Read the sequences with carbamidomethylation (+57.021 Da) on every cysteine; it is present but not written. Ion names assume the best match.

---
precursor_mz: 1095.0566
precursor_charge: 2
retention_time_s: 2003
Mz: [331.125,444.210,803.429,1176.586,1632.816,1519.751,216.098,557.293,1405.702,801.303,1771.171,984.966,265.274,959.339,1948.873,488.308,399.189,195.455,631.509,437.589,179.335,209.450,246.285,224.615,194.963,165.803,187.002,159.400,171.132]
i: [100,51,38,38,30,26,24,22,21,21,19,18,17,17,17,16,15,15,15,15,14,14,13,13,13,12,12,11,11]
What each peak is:
488.31	y4
803.43	y7 +SNN
1176.59	y11
1405.70	y13 +TQ
1632.82	y15 +LN
216.10	b2 +TN
331.13	b3 +D
444.21	b4 +L
557.29	b5 +I
Possible peptides:
1. TNDLILNTQGNTTSNNEVLK: 0.90
Modifications: none; Formula: C90H153N27O36; Calculated mass: 2188.0972 Da; Error: +0.7 ppm; Share of listed intensity explained: 52%; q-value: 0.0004; Protein: Hypothetical lipoprotein (Fjoh_5006, A5F9W8); Organism: Flavobacterium johnsoniae; Termini: one end was not made by the enzyme; Order not fixed by the main ion series: T1-N2, L6-N7, T8-Q9, G10-T13, S14-N16, E17-K20

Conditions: The sample was sourced from Flavobacterium johnsoniae UW101. Sample details: strain: UW101; extract: SDS-PAGE gel bands, trypsin digest. Enzymatic digestion was performed using trypsin. These spectra were measured on Orbitrap Fusion Lumos.